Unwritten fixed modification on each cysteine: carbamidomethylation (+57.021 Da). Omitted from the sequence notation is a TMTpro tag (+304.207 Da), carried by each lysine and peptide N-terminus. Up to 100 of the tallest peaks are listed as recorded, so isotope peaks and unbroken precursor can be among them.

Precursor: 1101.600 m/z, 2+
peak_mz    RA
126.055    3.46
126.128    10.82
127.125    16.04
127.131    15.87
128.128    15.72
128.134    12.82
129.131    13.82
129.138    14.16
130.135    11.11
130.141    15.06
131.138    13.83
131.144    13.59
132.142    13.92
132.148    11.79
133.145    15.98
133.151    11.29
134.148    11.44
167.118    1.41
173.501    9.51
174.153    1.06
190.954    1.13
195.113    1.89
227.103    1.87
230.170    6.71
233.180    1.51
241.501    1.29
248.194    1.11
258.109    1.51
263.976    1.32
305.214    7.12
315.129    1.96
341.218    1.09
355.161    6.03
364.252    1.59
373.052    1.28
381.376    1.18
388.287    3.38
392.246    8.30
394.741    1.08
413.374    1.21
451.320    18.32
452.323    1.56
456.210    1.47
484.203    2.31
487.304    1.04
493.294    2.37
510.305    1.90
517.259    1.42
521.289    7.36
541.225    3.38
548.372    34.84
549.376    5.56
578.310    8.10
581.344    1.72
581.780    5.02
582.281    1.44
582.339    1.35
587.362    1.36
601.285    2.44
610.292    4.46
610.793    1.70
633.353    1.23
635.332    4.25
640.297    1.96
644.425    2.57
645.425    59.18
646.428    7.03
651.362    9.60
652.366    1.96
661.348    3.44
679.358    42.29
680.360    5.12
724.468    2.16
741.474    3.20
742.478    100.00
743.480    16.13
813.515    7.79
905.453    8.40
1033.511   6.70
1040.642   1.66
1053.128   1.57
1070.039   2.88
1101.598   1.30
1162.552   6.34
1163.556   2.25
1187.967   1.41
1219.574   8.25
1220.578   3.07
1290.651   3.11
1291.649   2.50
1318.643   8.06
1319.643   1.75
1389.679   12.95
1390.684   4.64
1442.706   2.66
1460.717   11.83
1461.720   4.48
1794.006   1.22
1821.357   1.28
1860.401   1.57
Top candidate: SEGTPEQEGVAAPPPK
Confidence: very high
PTMs: only the fixed ones | Chemical formula: C84[13C]14H158N20[15N]4O32 | Cleavages seen: 14 of 15 | Protein: Phosphatidylinositol 3,4,5-trisphosphate 5-phosphatase 2 (Inppl1, Q9WVR3) | Position in protein: 964-979 | Species: Rattus norvegicus | Precursor neutral mass: 2201.185 Da | Order not shown by the fragments: P5-E6
Identified fragments:
451.320  y1
548.372  y2
645.425  y3
742.478  y4
813.515  y5
1040.642  y8
392.246  b1
521.289  b2
578.310  b3
679.358  b4
905.453  b6
1033.511  b7
1162.552  b8
1219.574  b9
1318.643  b10
1389.679  b11
1460.717  b12
724.468  y4-H2O
661.348  b4-H2O
1442.706  b12-H2O
364.252  a1
493.294  a2
651.362  a4
1290.651  a10
1101.598  p++
167.118  internal PP-CO
195.113  internal PP
227.103  internal PE
258.109  internal EQ
315.129  internal QEG
355.161  internal PEQ
456.210  internal TPEQ
484.203  internal PEQE
541.225  internal PEQEG
640.297  internal PEQEGV
305.214  intact tag
126.128  reporter
127.125  reporter
127.131  reporter
128.128  reporter
128.134  reporter
129.131  reporter
129.138  reporter
130.135  reporter
130.141  reporter
131.138  reporter
131.144  reporter
132.142  reporter
132.148  reporter
133.145  reporter
133.151  reporter
134.148  reporter
452.323  y1 isotope
549.376  y2 isotope
646.428  y3 isotope
652.366  a4 isotope
680.360  b4 isotope
743.480  y4 isotope
1163.556  b8 isotope
1220.578  b9 isotope
1291.649  a10 isotope
1319.643  b10 isotope
1390.684  b11 isotope
1461.720  b12 isotope

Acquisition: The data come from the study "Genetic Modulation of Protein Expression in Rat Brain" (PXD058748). Organism: Rattus norvegicus. Conditions of this sample: material: whole brain. Protease for the digest: trypsin. Fragmentation was carried out by HCD, with Orbitrap Fusion as the instrument.